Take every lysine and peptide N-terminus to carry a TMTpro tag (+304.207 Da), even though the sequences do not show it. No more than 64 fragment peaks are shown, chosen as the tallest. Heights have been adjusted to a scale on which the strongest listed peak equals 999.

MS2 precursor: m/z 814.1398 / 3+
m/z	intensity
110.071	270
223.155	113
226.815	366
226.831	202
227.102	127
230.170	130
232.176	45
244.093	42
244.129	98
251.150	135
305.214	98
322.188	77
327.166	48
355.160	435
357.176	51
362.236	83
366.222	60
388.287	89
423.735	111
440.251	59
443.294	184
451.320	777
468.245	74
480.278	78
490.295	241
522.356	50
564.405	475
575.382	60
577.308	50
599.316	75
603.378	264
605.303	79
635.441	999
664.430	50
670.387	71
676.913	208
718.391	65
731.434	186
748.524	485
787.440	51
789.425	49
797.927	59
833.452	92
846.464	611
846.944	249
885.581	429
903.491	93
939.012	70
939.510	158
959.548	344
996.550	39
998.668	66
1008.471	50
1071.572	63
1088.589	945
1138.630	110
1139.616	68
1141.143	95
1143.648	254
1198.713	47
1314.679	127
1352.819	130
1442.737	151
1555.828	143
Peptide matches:
#1 GQIQDIEPEQIHLAIK: confident
Modifications: only the fixed ones
Chemical formula: C97[13C]14H184N24[15N]4O32
Calculated mass: 2439.3983 Da
Intensity explained: 77%
Labelled peaks: 451.320 -> y1; 564.405 -> y2; 635.441 -> y3; 748.524 -> y4; 885.581 -> y5; 443.294 -> y5^2; 998.668 -> y6; 1352.819 -> y9; 676.913 -> y9^2; 362.236 -> b1; 490.295 -> b2; 603.378 -> b3; 731.434 -> b4; 846.464 -> b5; 959.548 -> b6; 1088.589 -> b7; 1314.679 -> b9; 1442.737 -> b10; 1555.828 -> b11; 846.944 -> b12^2; 903.491 -> b13^2; 939.012 -> b14^2; 1071.572 -> b7-17; 575.382 -> a3; 223.155 -> IH-28 internal; 227.102 -> EP internal; 244.093 -> QD internal; 251.150 -> IH internal; 322.188 -> HLA internal; 355.160 -> PEQ internal; 357.176 -> IQD internal; 468.245 -> PEQI internal; 605.303 -> PEQIH internal; 718.391 -> PEQIHL internal; 110.071 -> H immonium; 305.214 -> intact tag

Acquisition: Proteins were proteolysed with trypsin. These spectra were measured on Orbitrap Fusion Lumos.